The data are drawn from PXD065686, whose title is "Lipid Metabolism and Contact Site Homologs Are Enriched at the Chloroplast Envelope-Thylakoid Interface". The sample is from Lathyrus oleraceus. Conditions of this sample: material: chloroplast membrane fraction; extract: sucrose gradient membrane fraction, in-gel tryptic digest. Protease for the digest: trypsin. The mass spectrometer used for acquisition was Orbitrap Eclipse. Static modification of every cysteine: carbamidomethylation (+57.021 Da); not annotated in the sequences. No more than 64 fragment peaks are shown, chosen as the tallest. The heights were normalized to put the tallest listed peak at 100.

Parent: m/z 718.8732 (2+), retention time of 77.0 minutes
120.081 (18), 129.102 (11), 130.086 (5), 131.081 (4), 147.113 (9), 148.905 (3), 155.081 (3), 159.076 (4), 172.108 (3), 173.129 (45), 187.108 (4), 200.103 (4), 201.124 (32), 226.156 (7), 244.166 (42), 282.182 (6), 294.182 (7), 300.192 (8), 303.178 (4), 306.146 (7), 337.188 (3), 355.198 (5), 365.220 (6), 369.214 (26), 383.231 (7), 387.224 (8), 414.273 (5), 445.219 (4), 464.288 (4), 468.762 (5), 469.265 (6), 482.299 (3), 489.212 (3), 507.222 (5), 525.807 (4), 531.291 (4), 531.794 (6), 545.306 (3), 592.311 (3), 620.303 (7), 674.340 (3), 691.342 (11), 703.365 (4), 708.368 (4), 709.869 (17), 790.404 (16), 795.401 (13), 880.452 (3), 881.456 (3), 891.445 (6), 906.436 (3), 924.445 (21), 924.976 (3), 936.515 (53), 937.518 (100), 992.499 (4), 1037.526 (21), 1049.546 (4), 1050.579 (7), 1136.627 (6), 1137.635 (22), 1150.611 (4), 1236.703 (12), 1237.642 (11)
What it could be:
#1 QASILESYLEQR: very strong, 99%
Formula: C62H101N17O22; Calculated monoisotopic mass: 1435.7307 Da; Intensity explained: 17%; Bond coverage: 8 of 11; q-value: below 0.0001; From protein: NERD domain-containing protein (KIW84_025531, A0A9D4YIM5); Residues: 121-132; Organism: Pisum sativum; Measured neutral mass: 1435.732 Da; Order not fixed by the main ion series: Q1-A2, L9-E10, Q11-R12
Fragment assignments: y2 at 303.178 | y4 at 545.306 | y5 at 708.368 | y6 at 795.401 | y7 at 924.445 | y8 at 1037.526 | y9 at 1150.611 | y10 at 1237.642 | b2 at 200.103 | y5-NH3 at 691.342 | y7-H2O at 906.436 | a2 at 172.108 | precursor-H2O(2+) at 709.869